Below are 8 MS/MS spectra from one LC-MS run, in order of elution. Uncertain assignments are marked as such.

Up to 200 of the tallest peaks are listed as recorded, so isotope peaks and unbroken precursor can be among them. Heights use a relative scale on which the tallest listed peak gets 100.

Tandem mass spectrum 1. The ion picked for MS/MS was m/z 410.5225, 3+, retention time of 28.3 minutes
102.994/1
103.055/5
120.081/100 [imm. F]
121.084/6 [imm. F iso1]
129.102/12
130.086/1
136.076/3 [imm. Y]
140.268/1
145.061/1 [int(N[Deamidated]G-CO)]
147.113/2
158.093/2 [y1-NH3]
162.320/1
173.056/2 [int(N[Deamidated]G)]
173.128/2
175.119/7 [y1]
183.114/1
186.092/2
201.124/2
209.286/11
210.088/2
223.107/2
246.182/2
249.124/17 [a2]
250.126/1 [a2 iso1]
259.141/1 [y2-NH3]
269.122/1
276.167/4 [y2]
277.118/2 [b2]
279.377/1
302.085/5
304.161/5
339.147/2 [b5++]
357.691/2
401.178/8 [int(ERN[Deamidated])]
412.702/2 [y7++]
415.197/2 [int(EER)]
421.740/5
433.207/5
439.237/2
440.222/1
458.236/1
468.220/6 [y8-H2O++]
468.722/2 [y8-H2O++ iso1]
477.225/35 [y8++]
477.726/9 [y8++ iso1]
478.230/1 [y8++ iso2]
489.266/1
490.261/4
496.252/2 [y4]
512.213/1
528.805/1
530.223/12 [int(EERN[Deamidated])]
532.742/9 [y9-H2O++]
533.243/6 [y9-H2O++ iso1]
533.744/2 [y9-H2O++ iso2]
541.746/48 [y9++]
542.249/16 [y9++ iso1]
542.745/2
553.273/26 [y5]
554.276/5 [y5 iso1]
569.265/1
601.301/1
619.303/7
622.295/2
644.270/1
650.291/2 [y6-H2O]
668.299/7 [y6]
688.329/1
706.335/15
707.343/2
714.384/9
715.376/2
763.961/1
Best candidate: FEERN[Deamidated]GGYTR
Estimated confidence: 0.99
Protein: Large ribosomal subunit protein bL17 (rplQ, A0A3S6QM53)
Residues: 97-106

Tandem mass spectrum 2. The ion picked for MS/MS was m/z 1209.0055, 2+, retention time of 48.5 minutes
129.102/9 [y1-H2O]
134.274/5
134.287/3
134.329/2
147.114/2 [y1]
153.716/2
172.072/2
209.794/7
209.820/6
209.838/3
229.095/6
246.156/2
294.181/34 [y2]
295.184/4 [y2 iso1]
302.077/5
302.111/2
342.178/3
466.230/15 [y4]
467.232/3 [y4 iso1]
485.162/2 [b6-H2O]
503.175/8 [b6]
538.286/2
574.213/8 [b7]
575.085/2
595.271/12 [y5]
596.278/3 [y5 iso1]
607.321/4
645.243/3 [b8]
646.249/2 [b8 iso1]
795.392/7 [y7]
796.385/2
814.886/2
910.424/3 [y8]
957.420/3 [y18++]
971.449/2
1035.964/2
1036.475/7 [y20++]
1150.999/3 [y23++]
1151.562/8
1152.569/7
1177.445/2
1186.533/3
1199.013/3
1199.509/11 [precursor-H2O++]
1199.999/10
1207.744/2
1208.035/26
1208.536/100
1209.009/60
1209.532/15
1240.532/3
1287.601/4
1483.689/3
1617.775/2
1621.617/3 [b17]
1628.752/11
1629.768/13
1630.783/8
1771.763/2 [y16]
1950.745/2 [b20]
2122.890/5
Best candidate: DGGDSAAAGTEDKTN[Deamidated]DDTVEGDFK with an M+1 precursor
Estimated confidence: 0.60
Lower-ranked matches: DGGDSAAAGTEDKTNDDTVEGDFK with an M+2 precursor (prob. 0.25)
Protein: Chaperone protein DnaK (dnaK, A0A3Q8CM07)
Residues: 584-607

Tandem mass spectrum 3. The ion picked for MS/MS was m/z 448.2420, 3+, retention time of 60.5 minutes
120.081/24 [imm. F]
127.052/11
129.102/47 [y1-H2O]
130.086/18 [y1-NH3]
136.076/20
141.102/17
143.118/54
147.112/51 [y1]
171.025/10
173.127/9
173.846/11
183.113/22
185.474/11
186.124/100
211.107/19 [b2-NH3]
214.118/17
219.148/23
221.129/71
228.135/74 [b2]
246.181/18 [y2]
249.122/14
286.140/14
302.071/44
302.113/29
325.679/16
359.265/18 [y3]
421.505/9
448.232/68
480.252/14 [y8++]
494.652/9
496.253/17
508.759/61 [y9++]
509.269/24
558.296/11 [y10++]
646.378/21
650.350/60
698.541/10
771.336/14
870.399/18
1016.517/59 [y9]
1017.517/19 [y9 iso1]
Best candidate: INVGN[Deamidated]NSHFIVK
Estimated confidence: 0.98

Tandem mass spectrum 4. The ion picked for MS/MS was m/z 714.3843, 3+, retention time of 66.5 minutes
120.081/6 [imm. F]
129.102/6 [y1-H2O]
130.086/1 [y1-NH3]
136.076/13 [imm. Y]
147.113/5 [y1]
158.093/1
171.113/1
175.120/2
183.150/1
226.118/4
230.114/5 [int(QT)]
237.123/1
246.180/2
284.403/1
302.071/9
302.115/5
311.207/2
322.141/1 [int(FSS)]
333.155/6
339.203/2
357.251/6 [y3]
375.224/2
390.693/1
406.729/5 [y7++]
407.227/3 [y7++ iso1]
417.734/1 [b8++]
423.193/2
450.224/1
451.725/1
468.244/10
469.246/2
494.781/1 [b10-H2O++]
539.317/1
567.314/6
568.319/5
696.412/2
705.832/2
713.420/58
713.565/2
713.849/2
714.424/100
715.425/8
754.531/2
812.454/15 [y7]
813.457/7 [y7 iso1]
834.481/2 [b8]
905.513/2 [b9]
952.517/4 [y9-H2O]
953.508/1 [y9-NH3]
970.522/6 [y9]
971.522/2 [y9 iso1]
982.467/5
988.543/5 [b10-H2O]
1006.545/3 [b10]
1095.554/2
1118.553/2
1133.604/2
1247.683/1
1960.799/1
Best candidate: KIVFSSTAATYGTPEQTPIK with an M+2 precursor
Estimated confidence: 0.90
Protein: UDP-glucose 4-epimerase (BSQ49_09970, A0A3Q8CA45)
Residues: 112-131

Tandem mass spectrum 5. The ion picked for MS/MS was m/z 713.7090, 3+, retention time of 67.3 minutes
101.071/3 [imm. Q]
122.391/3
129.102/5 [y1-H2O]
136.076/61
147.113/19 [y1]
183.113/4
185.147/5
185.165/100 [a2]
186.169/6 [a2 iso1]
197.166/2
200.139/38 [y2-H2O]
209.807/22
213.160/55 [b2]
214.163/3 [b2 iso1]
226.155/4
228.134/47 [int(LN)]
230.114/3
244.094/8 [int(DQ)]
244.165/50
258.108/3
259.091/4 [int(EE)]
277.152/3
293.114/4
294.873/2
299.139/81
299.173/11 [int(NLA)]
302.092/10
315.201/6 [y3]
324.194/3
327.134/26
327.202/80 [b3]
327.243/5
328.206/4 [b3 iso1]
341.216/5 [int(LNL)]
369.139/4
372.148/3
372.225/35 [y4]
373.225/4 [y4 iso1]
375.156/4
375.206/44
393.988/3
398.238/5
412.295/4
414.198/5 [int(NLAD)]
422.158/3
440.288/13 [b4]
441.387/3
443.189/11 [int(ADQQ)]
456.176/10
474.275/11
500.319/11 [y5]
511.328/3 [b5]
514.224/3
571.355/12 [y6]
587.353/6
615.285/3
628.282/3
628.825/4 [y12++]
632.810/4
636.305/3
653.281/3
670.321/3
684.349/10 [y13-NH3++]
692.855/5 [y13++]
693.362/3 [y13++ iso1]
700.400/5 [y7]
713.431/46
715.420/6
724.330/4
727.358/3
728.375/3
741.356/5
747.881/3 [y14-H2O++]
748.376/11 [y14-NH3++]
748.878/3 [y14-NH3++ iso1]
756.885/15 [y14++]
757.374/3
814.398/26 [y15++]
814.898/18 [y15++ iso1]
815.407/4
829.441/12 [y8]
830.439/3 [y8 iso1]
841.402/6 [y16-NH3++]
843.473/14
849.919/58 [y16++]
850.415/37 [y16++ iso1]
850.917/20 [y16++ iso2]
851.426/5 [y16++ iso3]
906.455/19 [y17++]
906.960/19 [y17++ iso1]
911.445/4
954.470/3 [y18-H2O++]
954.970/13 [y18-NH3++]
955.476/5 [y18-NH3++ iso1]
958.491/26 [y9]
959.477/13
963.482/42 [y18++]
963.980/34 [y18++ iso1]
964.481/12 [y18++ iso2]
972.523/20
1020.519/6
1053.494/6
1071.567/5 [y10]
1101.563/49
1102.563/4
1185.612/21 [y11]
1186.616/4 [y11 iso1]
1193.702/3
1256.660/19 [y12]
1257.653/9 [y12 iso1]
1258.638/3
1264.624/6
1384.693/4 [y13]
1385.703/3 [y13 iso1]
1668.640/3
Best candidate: VLNLADQQANIEEEAKGPAK with an M+1 precursor
Estimated confidence: 0.95
Lower-ranked matches: VLNLADQQANIEEEAKGAPK with an M+1 precursor (prob. 0.05)
Protein: Glycine--tRNA ligase beta subunit (glyS, A0A3S6QPF7)
Residues: 57-76

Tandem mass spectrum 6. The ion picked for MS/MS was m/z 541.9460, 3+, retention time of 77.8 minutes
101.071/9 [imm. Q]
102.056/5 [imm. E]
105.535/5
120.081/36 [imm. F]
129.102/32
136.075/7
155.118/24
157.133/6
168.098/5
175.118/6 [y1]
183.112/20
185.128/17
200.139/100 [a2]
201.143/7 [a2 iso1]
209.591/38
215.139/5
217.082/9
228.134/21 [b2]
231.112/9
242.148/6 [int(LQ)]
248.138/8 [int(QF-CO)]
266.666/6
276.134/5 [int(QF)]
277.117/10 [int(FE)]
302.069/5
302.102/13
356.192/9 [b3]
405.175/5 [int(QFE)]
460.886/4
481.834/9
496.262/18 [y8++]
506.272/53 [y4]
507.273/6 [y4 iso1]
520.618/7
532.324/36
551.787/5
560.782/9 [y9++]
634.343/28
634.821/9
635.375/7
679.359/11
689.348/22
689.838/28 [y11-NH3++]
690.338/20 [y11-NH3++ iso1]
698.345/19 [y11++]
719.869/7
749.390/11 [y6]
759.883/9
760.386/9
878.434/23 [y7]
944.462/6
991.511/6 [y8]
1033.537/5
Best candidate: NLQFEIEDKPFSR with an M+1 precursor
Estimated confidence: 0.99
Protein: Universal stress protein UspA (BSQ49_08505, A0A3S6QVI4)
Residues: 7-19

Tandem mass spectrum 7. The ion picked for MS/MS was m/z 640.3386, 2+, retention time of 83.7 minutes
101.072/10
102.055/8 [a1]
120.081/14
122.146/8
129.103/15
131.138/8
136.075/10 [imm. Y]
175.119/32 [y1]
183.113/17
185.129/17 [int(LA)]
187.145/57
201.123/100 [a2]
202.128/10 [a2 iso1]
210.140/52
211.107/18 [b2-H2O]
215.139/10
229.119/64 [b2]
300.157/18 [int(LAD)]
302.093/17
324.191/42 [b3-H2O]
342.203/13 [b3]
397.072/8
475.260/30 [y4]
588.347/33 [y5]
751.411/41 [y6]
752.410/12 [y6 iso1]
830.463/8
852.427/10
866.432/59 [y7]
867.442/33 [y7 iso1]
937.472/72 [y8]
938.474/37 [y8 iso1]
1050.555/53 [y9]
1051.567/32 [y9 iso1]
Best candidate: EVLADYINSVR with an M+1 precursor
Estimated confidence: 0.99
Protein: Peptidase M16 (BSQ49_03340, A0A3Q8CSI1)
Residues: 135-145

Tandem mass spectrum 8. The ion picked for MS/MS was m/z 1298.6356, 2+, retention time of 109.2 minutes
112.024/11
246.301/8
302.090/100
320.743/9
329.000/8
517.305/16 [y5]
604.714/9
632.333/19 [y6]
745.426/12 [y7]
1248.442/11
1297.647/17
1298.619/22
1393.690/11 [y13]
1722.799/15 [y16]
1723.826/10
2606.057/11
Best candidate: DAIDTPFISNQGDEFTVIDTAGIR with an M+1 precursor
Estimated confidence: 0.60

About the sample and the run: Protease: trypsin. Spectra were recorded on Q Exactive HF using HCD fragmentation.